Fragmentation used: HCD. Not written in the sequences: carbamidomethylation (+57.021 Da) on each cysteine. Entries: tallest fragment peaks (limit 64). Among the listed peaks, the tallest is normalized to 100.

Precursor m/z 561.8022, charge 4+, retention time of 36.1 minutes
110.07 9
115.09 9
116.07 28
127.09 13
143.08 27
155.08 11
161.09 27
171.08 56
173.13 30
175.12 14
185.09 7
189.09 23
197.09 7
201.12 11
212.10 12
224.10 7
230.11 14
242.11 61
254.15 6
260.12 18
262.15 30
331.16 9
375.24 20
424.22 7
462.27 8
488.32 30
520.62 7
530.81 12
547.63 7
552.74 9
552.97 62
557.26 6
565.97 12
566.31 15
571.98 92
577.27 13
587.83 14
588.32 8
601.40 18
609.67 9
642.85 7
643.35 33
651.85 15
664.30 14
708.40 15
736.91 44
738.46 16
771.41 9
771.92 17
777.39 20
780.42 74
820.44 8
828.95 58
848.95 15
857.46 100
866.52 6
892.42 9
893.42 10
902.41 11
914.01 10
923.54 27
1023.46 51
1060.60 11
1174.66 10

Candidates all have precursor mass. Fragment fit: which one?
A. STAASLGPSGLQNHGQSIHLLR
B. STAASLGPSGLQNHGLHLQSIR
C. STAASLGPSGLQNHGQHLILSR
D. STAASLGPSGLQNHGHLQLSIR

Answer: C
Count the b and y ions that match: 23 for A, 23 for B, 26 for C and 24 for D.

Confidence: almost certain, 99%
Annotation:
  110.07 imm H
  115.09 int(AA-CO)
  127.09 int(GP-CO)
  143.08 int(AA)
  155.08 int(GP)
  161.09 a2
  171.08 b2-H2O
  173.13 int(SL-CO)
  175.12 y1
  185.09 int(PS)
  189.09 b2
  201.12 int(SL)
  212.10 int(AAS-H2O)
  230.11 int(AAS)
  242.11 b3-H2O
  260.12 b3
  262.15 y2
  331.16 b4
  375.24 y3
  462.27 y8++
  488.32 y4
  520.62 y14+++
  530.81 y9++
  552.97 y15+++
  571.98 y16+++
  587.83 y10++
  601.40 y5
  609.67 y17+++
  642.85 y11-H2O++
  643.35 y11-NH3++
  651.85 y11++
  708.40 y12++
  736.91 y13++
  738.46 y6
  771.92 y14-NH3++
  780.42 y14++
  820.44 y15-NH3++
  828.95 y15++
  848.95 y16-NH3++
  857.46 y16++
  866.52 y7
  914.01 y17++
  923.54 y8
  1060.60 y9